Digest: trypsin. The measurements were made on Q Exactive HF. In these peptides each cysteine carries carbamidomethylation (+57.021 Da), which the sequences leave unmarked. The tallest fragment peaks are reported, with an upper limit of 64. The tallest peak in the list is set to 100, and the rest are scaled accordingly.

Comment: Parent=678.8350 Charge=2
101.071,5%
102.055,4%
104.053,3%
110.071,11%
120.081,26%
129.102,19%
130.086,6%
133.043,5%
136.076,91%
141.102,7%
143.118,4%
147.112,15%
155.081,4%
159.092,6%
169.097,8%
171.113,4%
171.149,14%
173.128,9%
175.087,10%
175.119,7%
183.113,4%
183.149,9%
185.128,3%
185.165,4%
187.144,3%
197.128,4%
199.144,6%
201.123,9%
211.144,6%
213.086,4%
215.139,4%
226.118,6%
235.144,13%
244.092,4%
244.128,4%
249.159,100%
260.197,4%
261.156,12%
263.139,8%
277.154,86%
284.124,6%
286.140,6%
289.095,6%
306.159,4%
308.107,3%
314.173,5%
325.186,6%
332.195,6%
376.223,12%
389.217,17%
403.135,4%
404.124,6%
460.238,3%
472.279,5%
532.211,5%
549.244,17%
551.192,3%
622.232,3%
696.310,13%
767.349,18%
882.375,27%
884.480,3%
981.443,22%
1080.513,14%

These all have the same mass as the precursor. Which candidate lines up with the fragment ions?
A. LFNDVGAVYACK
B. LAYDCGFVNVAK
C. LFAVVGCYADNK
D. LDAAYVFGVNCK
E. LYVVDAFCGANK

Candidate E: LYVVDAFCGANK. Matched b and y ions: 2 for A, 2 for B, 3 for C, 1 for D and 12 for E.

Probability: 99%
Interpreted peaks: 147.112: y1, 261.156: y2, 332.195: y3, 389.217: y4, 549.244: y5, 696.310: y6, 767.349: y7, 882.375: y8, 981.443: y9, 1080.513: y10, 277.154: b2, 376.223: b3, 129.102: y1-H2O, 130.086: y1-NH3, 244.128: y2-NH3, 249.159: a2, 171.149: internal VV-CO, 199.144: internal VV, 235.144: internal YV-CO, 263.139: internal YV, 286.140: internal VDA, 289.095: internal CGA, 308.107: internal FC, 314.173: internal VVD, 403.135: internal CGAN, 120.081: immonium F, 133.043: immonium C(cam), 136.076: immonium Y